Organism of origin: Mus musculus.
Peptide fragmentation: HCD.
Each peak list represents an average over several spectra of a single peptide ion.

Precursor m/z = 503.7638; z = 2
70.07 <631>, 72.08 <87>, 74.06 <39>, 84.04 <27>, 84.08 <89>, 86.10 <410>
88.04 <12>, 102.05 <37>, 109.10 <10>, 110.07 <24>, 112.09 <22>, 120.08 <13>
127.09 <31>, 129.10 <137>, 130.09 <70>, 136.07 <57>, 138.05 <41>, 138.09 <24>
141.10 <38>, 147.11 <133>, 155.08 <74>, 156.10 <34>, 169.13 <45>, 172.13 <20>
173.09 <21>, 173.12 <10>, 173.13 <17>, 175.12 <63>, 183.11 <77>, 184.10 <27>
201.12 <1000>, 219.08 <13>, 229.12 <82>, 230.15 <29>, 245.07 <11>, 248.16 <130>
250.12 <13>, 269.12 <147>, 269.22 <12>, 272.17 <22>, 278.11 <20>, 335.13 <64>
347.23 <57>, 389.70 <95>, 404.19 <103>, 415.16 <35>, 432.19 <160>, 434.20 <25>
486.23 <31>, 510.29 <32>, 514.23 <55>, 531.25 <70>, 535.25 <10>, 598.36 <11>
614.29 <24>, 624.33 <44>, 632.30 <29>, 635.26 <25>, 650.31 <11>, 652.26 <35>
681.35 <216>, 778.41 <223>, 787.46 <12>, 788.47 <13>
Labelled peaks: 70.07 imm(P), 72.08 imm(V), 74.06 imm(T), 84.08 imm(K-NH3), 86.10 imm(L/I), 88.04 a1, 127.09 PG-CO internal, 129.10 y1-H2O, 130.09 y1-NH3, 136.07 imm(Y), 147.11 y1, 155.08 PG internal, 201.12 a2, 229.12 b2, 230.15 y2-H2O, 248.16 y2, 250.12 NY-CO internal, 269.12 PGN internal, 278.11 NY internal, 335.13 GNY internal, 347.23 y3, 389.70 y7^2, 432.19 PGNY internal, 434.20 GNYV internal, 510.29 y4, 531.25 PGNYV internal, 624.33 y5, 632.30 PGNYVT internal, 681.35 y6, 778.41 y7
ID: DLPGNYVTK
Probability correct: 99%
PTMs: none
Elemental formula: C45H71N11O15
Matched intensity: 81%
Protein match: Pregnancy zone protein (Pzp, Q61838)